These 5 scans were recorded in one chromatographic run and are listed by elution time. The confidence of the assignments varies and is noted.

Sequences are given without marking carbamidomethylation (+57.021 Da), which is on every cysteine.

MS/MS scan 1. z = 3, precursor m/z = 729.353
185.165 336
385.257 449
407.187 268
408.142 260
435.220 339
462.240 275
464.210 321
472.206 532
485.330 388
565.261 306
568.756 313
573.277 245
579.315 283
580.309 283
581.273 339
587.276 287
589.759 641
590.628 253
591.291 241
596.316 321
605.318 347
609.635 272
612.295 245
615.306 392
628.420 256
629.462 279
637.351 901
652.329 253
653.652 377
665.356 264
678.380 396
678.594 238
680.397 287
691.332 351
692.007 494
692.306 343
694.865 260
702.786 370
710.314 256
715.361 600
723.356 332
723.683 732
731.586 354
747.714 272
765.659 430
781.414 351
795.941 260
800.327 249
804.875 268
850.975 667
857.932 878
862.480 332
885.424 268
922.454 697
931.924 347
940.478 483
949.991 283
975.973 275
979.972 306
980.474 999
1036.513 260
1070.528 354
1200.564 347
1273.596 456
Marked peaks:
385.257 → y3
637.351 → y10++
694.865 → y11++
857.932 → y13++
922.454 → y14++
615.306 → y14+++
979.972 → y15++
653.652 → y15+++
1036.513 → y16++
472.206 → b4
589.759 → b9++
723.356 → precursor-H2O+++
723.683 → precursor-NH3+++
408.142 → internal-DEY
Hits: {"(+43.01)-ALDEYYDKHFTEFVPLR": 0.85}
Monoisotopic mass: 2185.0480 Da
Backbone bonds with an ion: 8 of 16

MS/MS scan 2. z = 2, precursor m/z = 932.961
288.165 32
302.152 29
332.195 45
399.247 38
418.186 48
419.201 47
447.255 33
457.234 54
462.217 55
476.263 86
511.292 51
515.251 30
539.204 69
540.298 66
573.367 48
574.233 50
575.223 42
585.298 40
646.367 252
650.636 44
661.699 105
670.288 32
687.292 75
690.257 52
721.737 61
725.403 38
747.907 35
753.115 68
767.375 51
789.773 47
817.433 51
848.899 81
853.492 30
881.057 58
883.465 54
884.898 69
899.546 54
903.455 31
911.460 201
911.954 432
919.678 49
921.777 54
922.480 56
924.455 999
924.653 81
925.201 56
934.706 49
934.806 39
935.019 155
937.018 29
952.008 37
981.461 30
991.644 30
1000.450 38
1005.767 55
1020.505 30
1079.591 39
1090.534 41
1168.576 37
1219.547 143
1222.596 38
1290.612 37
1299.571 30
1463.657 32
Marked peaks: nothing assigned
Hits: unassigned

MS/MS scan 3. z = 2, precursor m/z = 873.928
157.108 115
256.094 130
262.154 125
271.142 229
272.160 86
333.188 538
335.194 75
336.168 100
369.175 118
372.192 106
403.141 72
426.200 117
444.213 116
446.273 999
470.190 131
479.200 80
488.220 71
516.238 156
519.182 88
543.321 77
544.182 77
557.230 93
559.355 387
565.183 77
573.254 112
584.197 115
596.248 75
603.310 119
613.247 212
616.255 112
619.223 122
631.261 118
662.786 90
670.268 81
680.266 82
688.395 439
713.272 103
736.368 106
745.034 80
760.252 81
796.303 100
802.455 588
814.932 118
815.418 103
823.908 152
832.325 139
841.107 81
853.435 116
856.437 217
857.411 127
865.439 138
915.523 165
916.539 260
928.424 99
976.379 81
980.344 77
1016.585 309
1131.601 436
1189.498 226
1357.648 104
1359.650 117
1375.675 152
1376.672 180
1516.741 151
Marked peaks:
262.154 → y2
333.188 → y3
446.273 → y4
559.355 → y5
688.395 → y6
802.455 → y7
915.523 → y8
1016.585 → y9
1131.601 → y10
1375.675 → y12
823.908 → y15++
271.142 → b3
372.192 → b4
616.255 → b6
832.325 → b8
157.108 → y1-H2O
1357.648 → y12-H2O
1516.741 → y14-NH3
815.418 → y15-NH3++
713.272 → b7-H2O
272.160 → internal-LGT
444.213 → internal-DTLN
1376.672 → y12 isotope
Hits: {"(+43.01)-GLGTDEDTLNEILASR": 0.85}
Monoisotopic mass: 1745.8432 Da
Backbone bonds with an ion: 12 of 15

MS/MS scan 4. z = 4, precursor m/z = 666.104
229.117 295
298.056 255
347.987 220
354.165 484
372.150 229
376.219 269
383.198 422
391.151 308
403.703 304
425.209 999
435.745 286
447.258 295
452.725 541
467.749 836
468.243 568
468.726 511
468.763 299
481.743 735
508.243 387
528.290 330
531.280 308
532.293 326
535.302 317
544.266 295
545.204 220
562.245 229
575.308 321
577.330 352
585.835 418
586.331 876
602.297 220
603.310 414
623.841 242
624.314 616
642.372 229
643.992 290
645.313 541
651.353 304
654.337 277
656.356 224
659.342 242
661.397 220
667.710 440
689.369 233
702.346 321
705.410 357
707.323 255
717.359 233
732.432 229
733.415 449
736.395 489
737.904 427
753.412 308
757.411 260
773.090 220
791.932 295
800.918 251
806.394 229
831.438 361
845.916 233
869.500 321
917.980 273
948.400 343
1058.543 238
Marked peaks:
376.219 → y3
447.258 → y4
661.397 → y6
732.432 → y7
869.500 → y8
535.302 → y10++
585.835 → y11++
651.353 → y12++
736.395 → y14++
800.918 → y15++
508.243 → b4
645.313 → b5
425.209 → b7++
481.743 → b8++
531.280 → b9++
624.314 → b11++
643.992 → b17+++
791.932 → y15-H2O++
Hits: {"(+43.01)-VIHDHFGIVEGLMTTVHAITATQK": 0.80}

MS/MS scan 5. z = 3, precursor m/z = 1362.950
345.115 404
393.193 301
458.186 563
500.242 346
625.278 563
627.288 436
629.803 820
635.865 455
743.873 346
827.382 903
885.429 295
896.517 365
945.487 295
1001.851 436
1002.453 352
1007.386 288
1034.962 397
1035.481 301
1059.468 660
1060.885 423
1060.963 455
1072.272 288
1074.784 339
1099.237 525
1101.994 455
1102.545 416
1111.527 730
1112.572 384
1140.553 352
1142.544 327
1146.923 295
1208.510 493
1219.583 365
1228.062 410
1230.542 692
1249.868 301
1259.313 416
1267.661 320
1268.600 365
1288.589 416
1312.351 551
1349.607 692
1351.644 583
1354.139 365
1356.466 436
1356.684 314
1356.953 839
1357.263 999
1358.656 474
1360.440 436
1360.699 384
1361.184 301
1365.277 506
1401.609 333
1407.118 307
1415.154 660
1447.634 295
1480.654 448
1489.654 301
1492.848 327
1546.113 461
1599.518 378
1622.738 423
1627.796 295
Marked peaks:
393.193 → y3
625.278 → y5
885.429 → y7
1111.527 → y9
629.803 → y10++
1059.468 → y19++
1230.542 → y22++
500.242 → b5
827.382 → b8
1140.553 → b11
1268.600 → b12
1401.609 → y25-NH3++
1356.953 → precursor-H2O+++
1357.263 → precursor-NH3+++
458.186 → internal-NEVD
Hits: {"SLGQNPTEAELQDMINEVDADGN(+0.98)GTIDFPEFLTMM(+15.99)AR": 0.50, "SLGQNPTEAELQDMIN(+0.98)EVDADGNGTIDFPEFLTMM(+15.99)AR": 0.10, "SLGQNPTEAELQDMINEVDADGNGTIDFPEFLTMM(+15.99)AR at M+1": 0.05}

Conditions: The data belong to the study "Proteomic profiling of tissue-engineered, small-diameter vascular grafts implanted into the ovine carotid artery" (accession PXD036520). Sample organism: Ovis aries. Proteomic profiling of biodegradable small-diameter tissue-engineered vascular grafts explanted from the sheep carotid artery after long-term implantation, to find molecular signatures of graft remodelling or failure. Grafts are compared with intact contralateral carotid arteries from the same animals. Cleavage enzyme: trypsin. Instrument for these spectra: timsTOF Pro.